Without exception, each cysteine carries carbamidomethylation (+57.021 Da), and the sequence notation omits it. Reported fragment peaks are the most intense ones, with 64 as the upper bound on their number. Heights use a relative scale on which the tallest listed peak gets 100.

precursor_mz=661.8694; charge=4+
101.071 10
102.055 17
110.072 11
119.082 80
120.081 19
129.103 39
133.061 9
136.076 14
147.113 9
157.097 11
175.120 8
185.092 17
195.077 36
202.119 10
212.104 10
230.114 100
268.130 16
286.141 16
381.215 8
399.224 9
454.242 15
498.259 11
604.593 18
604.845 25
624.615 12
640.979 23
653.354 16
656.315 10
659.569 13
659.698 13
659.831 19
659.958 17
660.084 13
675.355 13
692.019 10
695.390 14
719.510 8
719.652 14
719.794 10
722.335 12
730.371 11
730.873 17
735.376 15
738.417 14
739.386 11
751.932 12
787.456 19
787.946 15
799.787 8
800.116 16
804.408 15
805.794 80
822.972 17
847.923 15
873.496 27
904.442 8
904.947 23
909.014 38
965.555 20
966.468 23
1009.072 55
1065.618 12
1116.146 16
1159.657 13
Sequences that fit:
1. TQPSTISLATAAIADKAVSAKNTVASK: 99%
Formula: C113H198N32O40
Precursor error: +1.6 ppm
Explained intensity: 47%
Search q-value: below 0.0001
Measured neutral mass: 2643.448 Da
Order taken from the database: T1-Q2, A14-S26
Peaks accounted for:
- 147.113: y1
- 695.390: y14++
- 751.932: y15++
- 787.456: y16++
- 822.972: y17++
- 873.496: y18++
- 909.014: y19++
- 965.555: y20++
- 1009.072: y21++
- 1065.618: y22++
- 1116.146: y23++
- 1159.657: y24++
- 805.794: y25+++
- 604.593: y25++++
- 230.114: b2
- 129.103: y1-H2O
- 212.104: b2-H2O
- 202.119: a2
- 268.130: int PST-H2O
- 286.141: int PST
- 399.224: int PSTI
- 101.071: Imm-Q
- 604.845: y25++++ 13C

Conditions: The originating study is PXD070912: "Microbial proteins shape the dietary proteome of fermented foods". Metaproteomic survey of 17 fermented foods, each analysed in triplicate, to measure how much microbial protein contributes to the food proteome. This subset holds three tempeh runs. Sample details: material: tempeh; extract: SDS lysate, S-Trap tryptic peptides. The proteins had been digested by trypsin. The spectra come from Orbitrap Exploris 480, and fragmentation was by HCD.